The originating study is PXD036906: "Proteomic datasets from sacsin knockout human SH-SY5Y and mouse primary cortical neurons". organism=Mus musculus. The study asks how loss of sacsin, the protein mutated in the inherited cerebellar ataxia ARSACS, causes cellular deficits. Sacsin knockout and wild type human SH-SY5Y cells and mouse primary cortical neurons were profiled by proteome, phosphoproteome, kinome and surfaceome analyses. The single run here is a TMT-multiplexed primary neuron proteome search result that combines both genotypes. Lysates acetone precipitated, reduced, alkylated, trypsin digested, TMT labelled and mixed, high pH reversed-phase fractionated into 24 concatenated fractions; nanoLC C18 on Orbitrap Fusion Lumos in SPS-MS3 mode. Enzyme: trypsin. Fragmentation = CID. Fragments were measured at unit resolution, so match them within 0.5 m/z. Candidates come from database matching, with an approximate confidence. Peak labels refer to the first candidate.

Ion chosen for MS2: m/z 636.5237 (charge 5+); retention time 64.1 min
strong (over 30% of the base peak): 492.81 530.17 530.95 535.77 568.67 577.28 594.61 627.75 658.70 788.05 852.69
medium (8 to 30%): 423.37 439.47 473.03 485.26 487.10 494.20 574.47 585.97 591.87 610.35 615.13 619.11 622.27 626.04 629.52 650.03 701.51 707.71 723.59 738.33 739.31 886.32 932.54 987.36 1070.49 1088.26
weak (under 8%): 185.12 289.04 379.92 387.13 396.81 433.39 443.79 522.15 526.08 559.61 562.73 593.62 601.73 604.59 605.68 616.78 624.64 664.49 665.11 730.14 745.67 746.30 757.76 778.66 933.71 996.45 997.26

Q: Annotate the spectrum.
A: y4++ at 379.92; y5++ +S at 423.37; y6++ +V at 473.03; y10++ at 738.33; y10+++ at 492.81; y11+++ +E at 535.77; b2 +(+229.16)-EY at 522.15; b9++ at 723.59; b10++ +E at 788.05; b11++ +E at 852.69; b4-NH3 at 746.30; a2 at 494.20; b7++ or y8++ at 594.61; b8++ or y9++ at 658.70; b13-H2O++ or y14-H2O++ at 987.36

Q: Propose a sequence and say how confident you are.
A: (+229.16)-EYLQTHWEEEEC(+57.02)QQDVSLLRK(+229.16), 99%